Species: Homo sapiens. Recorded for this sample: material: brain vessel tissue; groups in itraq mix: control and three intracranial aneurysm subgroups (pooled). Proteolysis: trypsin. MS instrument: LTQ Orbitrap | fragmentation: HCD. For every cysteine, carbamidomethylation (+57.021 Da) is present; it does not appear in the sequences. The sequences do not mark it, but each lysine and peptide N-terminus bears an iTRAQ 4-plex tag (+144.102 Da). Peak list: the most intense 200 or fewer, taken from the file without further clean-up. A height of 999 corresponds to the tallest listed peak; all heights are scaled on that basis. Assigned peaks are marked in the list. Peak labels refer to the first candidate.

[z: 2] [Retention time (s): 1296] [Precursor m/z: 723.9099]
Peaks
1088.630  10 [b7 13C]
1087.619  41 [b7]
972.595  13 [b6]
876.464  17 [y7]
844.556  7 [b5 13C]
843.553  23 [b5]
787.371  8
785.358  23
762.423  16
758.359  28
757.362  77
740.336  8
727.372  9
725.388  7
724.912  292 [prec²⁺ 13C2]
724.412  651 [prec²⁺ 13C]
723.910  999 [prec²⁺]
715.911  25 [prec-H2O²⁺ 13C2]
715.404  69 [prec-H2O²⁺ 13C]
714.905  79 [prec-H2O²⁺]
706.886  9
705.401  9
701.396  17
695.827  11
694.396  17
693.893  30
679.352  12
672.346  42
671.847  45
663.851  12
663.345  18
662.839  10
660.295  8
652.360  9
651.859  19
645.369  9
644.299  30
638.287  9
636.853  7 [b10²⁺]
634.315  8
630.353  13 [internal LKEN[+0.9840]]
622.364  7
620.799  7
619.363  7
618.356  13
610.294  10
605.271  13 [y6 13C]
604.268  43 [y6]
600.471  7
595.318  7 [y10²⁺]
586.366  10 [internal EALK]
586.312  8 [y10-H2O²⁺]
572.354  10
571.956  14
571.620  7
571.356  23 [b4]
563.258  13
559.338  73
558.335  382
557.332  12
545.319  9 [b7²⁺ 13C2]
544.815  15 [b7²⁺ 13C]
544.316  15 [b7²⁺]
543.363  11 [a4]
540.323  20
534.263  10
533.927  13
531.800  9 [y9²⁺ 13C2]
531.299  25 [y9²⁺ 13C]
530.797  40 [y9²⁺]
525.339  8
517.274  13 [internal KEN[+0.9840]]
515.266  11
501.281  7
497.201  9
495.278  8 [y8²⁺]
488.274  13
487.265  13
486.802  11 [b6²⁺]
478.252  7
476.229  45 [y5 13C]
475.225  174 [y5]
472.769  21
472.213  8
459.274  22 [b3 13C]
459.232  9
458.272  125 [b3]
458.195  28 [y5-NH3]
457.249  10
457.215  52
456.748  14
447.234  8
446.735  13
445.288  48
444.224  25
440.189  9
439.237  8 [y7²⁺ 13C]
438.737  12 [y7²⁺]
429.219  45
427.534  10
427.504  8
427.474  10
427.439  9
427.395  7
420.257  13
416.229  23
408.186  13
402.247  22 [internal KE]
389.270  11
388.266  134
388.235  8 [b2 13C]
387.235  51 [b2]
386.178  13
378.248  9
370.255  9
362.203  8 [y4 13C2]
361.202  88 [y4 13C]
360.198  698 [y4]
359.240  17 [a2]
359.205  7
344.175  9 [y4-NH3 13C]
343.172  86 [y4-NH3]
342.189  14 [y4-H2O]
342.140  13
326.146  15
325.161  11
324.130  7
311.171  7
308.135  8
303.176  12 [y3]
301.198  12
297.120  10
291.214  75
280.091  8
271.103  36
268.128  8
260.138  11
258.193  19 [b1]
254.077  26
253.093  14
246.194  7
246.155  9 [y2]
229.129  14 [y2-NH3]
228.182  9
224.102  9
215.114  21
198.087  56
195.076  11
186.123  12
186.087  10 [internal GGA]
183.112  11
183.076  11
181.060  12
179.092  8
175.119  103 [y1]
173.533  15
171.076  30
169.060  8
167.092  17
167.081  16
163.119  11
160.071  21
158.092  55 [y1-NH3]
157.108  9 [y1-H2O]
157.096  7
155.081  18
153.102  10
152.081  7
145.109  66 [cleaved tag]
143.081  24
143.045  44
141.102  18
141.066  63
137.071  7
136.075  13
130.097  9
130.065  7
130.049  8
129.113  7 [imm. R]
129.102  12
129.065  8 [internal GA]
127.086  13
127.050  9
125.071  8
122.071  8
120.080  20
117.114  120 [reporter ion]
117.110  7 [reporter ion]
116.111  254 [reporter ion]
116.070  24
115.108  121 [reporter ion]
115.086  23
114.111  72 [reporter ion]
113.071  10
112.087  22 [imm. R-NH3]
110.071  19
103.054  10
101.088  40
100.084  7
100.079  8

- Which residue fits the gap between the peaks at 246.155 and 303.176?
  The step is 57.021; glycine (G) has residue mass 57.021 and matches it.

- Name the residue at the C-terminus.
  Arginine, written R.

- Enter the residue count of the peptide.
  11 residues in total.

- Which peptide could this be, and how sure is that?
  LEALKEN[+0.9840]GGAR - 99%